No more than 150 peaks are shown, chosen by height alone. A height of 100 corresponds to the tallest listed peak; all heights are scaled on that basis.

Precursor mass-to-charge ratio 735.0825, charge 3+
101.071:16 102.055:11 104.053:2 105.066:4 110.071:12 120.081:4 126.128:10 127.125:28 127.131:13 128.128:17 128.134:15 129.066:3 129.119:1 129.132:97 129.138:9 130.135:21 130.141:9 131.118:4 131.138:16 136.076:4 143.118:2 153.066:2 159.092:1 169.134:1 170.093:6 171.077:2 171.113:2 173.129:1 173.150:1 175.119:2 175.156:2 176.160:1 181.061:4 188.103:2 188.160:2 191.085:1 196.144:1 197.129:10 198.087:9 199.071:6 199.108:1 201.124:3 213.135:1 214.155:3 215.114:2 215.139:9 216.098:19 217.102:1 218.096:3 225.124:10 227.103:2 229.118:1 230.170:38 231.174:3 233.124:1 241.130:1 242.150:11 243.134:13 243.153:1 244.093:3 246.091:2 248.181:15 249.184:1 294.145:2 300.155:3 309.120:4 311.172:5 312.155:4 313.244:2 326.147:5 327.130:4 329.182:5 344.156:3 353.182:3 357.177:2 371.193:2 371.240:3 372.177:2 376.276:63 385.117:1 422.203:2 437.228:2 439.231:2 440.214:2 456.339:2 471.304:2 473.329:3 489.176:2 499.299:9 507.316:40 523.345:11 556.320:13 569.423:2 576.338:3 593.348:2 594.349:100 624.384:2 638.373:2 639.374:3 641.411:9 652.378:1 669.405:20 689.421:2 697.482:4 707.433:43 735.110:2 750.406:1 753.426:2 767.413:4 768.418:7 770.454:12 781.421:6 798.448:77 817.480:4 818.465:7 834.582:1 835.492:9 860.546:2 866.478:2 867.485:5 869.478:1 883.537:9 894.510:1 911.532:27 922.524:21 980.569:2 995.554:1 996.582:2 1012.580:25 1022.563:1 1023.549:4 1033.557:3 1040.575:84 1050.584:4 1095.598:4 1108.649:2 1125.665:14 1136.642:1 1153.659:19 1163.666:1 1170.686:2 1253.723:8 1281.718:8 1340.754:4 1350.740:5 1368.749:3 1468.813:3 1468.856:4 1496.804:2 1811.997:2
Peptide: RTLQGLEIELQSQLSMK[TMT6plex]
Confidence: probable, 85%
Could also be: RTIQGLEIELQSQLSMK[TMT6plex] - unlikely, 15%
The I/L forms fit the peaks equally well.
Mods: a TMT 6/10/11-plex tag on K17; Chemical formula: C92[13C]4H168N25[15N]O30S; Monoisotopic mass: 2202.2245 Da; Error: +0.5 ppm; Backbone bonds with an ion: 14 of 16; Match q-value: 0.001
Fragment assignments for the leading candidate:
101.071  imm Q
102.055  imm E
104.053  imm M
126.128  reporter
127.125  reporter
127.131  reporter
128.128  reporter
128.134  reporter
129.132  reporter
129.138  reporter
130.135  reporter
130.141  reporter
131.138  reporter
143.118  int. GL-CO
171.113  int. GL
173.129  int. LS-CO
188.103  int. QS-CO
197.129  int. TL-H2O
198.087  int. QS-H2O
201.124  int. LS
214.155  int. LQ-CO
215.139  int. TL
216.098  int. QS
217.102  int. QS M+1
225.124  int. LE-H2O
230.170  cleaved tag
231.174  cleaved tag M+1
241.130  b2-NH3+
242.150  int. LQ
243.134  int. LE
243.153  int. LQ M+1
300.155  int. GLE
311.172  int. LQS-H2O
326.147  int. QSQ-H2O
329.182  int. LQS
344.156  int. QSQ
353.182  int. ELQ-H2O
371.193  int. ELQ
371.240  b3+
372.177  int. EIE
376.276  y1+
471.304  a4+
499.299  b4+
507.316  y2+
556.320  b5+
576.338  y3-H2O+
594.349  y3+
641.411  a6+
652.378  b6-NH3+
669.405  b6+
689.421  y4-H2O+
707.433  y4+
770.454  a7+
781.421  b7-NH3+
798.448  b7+
817.480  y5-H2O+
818.465  y5-NH3+
835.492  y5+
883.537  a8+
894.510  b8-NH3+
911.532  b8+
922.524  y6+
1012.580  a9+
1022.563  b9-H2O+
1023.549  b9-NH3+
1033.557  y7-NH3+
1040.575  b9+
1050.584  y7+
1125.665  a10+
1136.642  b10-NH3+
1153.659  b10+
1163.666  y8+
1253.723  a11+
1281.718  b11+
1340.754  a12+
1350.740  b12-H2O+
1368.749  b12+
1468.813  a13+
1496.804  b13+

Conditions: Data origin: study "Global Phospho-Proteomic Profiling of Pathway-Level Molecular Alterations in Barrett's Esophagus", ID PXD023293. The specimen is from Homo sapiens. The sample: material: esophageal biopsy; multiplexed: Barrett's esophagus, paired adjacent normal and non-Barrett's control biopsies. Enzyme: trypsin. Instrument of acquisition: Q Exactive HF-X. Note that fragments of known charge are reported as if singly charged.